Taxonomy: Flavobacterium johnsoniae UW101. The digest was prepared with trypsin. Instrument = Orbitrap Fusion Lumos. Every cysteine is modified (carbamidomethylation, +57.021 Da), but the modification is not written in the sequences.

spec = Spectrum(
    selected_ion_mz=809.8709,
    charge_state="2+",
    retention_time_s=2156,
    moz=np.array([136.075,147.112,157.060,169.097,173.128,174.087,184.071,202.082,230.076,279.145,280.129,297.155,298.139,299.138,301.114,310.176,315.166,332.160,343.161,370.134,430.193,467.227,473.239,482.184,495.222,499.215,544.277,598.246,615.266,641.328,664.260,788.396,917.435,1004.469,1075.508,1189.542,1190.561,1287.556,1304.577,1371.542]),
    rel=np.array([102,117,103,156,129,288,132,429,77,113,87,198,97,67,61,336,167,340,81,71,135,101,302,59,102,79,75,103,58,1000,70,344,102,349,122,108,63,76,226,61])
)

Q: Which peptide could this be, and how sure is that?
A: NSIDNASEFPAYYK
Posterior probability: 99%

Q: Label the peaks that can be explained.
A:
| m/z | ion |
|---|---|
| 641.328 | y5 |
| 202.082 | b2 |
| 1004.469 | y8 |
| 788.396 | y6 |
| 332.160 | PAY internal |
| 310.176 | y2 |
| 473.239 | y3 |
| 174.087 | a2 |
| 1304.577 | y11 |
| 297.155 | b3-H2O |
| 315.166 | b3 |
| 169.097 | PA internal |
| 430.193 | b4 |
| 184.071 | b2-H2O |
| 1075.508 | y9 |
| 147.112 | y1 |
| 1189.542 | y10 |
| 598.246 | b6-NH3 |
| 136.075 | imm. Y |
| 917.435 | y7 |
| 495.222 | PAYY internal |
| 298.139 | b3-NH3 |
| 343.161 | IDN internal |
| 230.076 | DN internal |
| 1287.556 | y11-NH3 |
| 544.277 | y4 |
| 301.114 | DNA internal |
| 615.266 | b6 |